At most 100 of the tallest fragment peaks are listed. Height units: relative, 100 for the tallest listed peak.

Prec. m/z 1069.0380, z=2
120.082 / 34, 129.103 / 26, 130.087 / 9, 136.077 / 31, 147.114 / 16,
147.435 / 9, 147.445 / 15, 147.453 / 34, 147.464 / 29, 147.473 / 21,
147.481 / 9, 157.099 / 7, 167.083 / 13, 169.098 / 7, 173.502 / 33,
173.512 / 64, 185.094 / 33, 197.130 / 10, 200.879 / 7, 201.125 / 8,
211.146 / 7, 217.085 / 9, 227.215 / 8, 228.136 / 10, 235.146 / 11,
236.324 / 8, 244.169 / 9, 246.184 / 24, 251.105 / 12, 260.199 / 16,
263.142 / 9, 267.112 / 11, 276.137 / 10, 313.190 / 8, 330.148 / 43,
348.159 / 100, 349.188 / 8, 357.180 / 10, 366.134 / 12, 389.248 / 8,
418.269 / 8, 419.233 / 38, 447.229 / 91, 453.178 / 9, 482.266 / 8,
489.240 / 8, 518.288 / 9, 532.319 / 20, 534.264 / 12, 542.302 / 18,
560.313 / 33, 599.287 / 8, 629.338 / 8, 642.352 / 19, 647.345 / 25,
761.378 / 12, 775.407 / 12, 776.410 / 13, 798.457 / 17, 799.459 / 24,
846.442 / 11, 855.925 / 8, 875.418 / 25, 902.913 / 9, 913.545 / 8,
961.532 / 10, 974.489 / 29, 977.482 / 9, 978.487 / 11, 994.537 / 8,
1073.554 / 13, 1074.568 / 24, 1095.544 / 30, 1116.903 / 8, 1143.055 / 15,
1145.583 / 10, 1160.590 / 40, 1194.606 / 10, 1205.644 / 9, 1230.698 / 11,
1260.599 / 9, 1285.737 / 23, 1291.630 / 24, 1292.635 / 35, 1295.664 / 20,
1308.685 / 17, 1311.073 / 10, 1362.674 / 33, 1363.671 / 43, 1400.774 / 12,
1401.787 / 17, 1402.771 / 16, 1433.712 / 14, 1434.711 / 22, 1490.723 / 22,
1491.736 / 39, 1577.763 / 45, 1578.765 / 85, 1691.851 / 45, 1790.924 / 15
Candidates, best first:
1. PSYVLSGAAMSVVNNEEELK (99%)
Modifications: none | Chemical formula: C92H149N23O33S | Theoretical neutral mass: 2136.0409 Da | Backbone bonds with an ion: 17 of 19 | Source protein: Carbamoyl phosphate synthase arginine-specific large chain (CPA2, P03965) | Protein's organism: Saccharomyces cerevisiae | Stretches of unproven order: P1-S2, N15-E16
Peak assignments: 129.103 is y1-H2O, 130.087 is y1-NH3, 136.077 is imm. Y, 147.114 is y1, 157.099 is a2, 167.083 is b2-H2O, 185.094 is b2, 260.199 is y2, 313.190 is internal VVN, 330.148 is b3-H2O, 348.159 is b3, 389.248 is y3, 419.233 is a4, 447.229 is b4, 518.288 is y4, 532.319 is a5, 542.302 is b5-H2O, 560.313 is b5, 629.338 is b6-H2O, 647.345 is b6, 761.378 is y6, 775.407 is b8, 846.442 is b9, 875.418 is y7, 974.489 is y8, 977.482 is b10, 1073.554 is y9, 1145.583 is b12-H2O, 1160.590 is y10, 1291.630 is y11, 1292.635 is y11 M+1, 1362.674 is y12, 1363.671 is y12 M+1, 1433.712 is y13, 1434.711 is y13 M+1, 1577.763 is y15, 1578.765 is y15 M+1

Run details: The sample material stems from Saccharomyces cerevisiae. Conditions of this sample: method: nano C18 LC, Orbitrap Fusion DDA, label-free. Protease used: trypsin. For these spectra the fragmentation method was HCD.